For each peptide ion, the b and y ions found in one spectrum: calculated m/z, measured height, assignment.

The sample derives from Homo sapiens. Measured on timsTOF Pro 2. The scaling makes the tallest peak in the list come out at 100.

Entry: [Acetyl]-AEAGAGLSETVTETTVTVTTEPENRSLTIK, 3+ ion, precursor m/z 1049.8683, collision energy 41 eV
- 243.098(38) <b2+>
- 314.135(44) <b3+>
- 371.156(92) <b4+>
- 442.193(28) <b5+>
- 499.215(82) <b6+>
- 529.304(40) <y9++>
- 612.299(98) <b7+>
- 694.873(70) <y12++>
- 699.331(52) <b8+>
- 794.931(33) <y14++>
- 929.421(27) <b10+>
- 945.513(46) <y17++>
- 1010.034(45) <y18++>
- 1028.490(29) <b11+>
- 1057.600(31) <y9+>
- 1060.558(55) <y19++>
- 1110.092(31) <y20++>
- 1160.616(70) <y21++>
- 1225.137(29) <y22++>
- 1268.653(100) <y23++>
- 1325.195(47) <y24++>
- 1353.706(30) <y25++>
- 1388.738(17) <y12+>
- 1389.224(21) <y26++>
- 1417.735(37) <y27++>

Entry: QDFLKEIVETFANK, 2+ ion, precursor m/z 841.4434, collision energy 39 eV
- 332.193(100) <y3+>
- 391.161(67) <b3+>
- 479.261(45) <y4+>
- 504.245(55) <b4+>
- 580.309(80) <y5+>
- 709.352(46) <y6+>
- 761.383(65) <b6+>
- 808.420(65) <y7+>
- 874.467(42) <b7+>
- 921.504(35) <y8+>
- 1050.547(56) <y9+>
- 1178.642(35) <y10+>
- 1291.726(25) <y11+>
- 1350.694(43) <b11+>
- 1421.731(27) <b12+>
- 1535.774(54) <b13+>

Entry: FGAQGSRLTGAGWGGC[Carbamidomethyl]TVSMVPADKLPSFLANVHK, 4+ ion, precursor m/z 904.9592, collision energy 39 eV
- 488.254(36) <b10++>
- 552.283(72) <b12++>
- 568.320(61) <y5+>
- 645.323(79) <b13++>
- 673.834(97) <b14++>
- 681.404(24) <y6+>
- 702.344(71) <b15++>
- 768.930(100) <y14++>
- 818.464(75) <y15++>
- 832.884(73) <b17++>
- 882.418(76) <b18++>
- 883.985(86) <y16++>
- 918.479(44) <b9+>
- 925.934(94) <b19++>
- 927.501(79) <y17++>
- 975.501(41) <b10+>
- 977.035(76) <y18++>
- 991.454(46) <b20++>
- 1012.557(18) <y9+>
- 1027.559(39) <y19++>
- 1040.988(66) <b21++>
- 1046.538(86) <b11+>
- 1103.559(65) <b12+>
- 1136.085(39) <y21++>
- 1164.596(69) <y22++>
- 1286.146(68) <y24++>
- 1289.639(44) <b13+>
- 1303.136(49) <b26++>
- 1346.660(64) <b14+>